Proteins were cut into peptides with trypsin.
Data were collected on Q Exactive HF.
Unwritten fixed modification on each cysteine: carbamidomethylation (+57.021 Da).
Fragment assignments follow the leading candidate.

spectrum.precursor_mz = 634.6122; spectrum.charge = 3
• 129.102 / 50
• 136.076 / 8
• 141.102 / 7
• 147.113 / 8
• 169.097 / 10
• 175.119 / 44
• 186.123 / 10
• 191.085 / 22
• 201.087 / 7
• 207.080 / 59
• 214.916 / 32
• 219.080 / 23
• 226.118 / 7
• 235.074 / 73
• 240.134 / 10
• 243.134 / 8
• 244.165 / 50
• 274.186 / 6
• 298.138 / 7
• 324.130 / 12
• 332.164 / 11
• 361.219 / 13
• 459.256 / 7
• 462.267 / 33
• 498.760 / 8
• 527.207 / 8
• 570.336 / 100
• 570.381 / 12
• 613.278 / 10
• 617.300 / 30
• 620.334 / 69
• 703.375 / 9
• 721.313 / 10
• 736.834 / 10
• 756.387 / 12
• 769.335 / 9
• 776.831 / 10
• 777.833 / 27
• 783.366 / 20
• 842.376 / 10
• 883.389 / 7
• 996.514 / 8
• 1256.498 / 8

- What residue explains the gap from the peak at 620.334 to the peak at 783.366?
  The match is methionine (M) with dioxidation: gap 163.032, residue mass 163.030.

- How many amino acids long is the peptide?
  Its length is 17 residues.

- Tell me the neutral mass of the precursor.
  1900.815 Da, the result of (m/z minus 1.00728) times 3.

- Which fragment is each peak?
  y1 +R	175.12
y2 +V	274.19
y3 +S	361.22
y4 +T	462.27
y6 +GT	620.33
y7 +M[+31.9898]	783.37
y11	1256.50
y13++ +GK	721.31
y15++ +LE	842.38
b2 +M[+15.9949]A	219.08
b3 +L	332.16
y14-H2O++	776.83
a2	191.09
precursor-CH4SO+++	613.28

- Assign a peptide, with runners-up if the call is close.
  * M[+15.9949]ALEGKDDNEM[+31.9898]GTTSVR (90%)

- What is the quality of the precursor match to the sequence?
  The mass error is +0.3 ppm, as the calculated m/z is 634.6120.

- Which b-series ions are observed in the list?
  b2 and b3.

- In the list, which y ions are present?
  y1, y2, y3, y4, y6, y7, y11, y13 and y15.